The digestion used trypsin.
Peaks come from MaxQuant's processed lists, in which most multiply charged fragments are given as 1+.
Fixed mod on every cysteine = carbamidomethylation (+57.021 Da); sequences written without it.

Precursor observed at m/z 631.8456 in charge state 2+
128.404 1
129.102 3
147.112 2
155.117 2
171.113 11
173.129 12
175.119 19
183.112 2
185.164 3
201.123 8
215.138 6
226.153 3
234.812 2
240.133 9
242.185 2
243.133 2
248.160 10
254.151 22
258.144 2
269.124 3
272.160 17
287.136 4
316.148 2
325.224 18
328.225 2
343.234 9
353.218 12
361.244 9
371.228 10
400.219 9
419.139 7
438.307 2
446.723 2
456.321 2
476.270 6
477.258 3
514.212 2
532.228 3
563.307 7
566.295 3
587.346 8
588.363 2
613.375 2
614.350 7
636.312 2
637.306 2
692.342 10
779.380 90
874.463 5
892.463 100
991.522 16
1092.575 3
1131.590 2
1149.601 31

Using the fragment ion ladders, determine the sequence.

The precursor ion (m/z 631.8456, charge 2+) has a neutral mass of 1261.677 Da.

Starting from water plus a proton (19.018), the y series reads from the C-terminus:
y1 147.112: +128.094 = K
y2 248.160: +101.048 = T
y3 361.244: +113.084 = L/I
y4 476.270: +115.026 = D
y5 563.307: +87.037 = S
y6 692.342: +129.035 = E
y7 779.380: +87.038 = S
y8 892.463: +113.083 = L/I
y9 991.522: +99.059 = V
y10 1092.575: +101.053 = T
y11 1149.601: +57.026 = G
Final y -> MH+: 113.08 = L/I

b-ion ladder, read starting at the N-terminus, from a single proton (1.007):
b2 171.113: +170.106 = perhaps A + V, or G + L/I (order unknown)
b3 272.160: +101.047 = T
b4 371.228: +99.068 = V

Matched peptide: IGTVISESDITK. Calculated mass: 1261.677 Da. Caveat: nothing in these steps tells L from I.

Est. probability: 0.99
Assigned peaks: 129.102 = y1-H2O | 147.112 = y1 | 171.113 = b2 | 173.129 = TV-CO internal | 183.112 = TV-H2O internal | 201.123 = TV internal | 215.138 = IT internal | 240.133 = GTV-H2O internal | 248.160 = y2 | 254.151 = b3-H2O | 258.144 = GTV internal | 272.160 = b3 | 316.148 = SDI internal | 343.234 = y3-H2O | 353.218 = b4-H2O | 361.244 = y3 | 371.228 = b4 | 419.139 = SESD internal | 476.270 = y4 | 563.307 = y5 | 566.295 = y11-H2O(2+) | 692.342 = y6 | 779.380 = y7 | 874.463 = y8-H2O | 892.463 = y8 | 991.522 = y9 | 1092.575 = y10 | 1131.590 = y11-H2O | 1149.601 = y11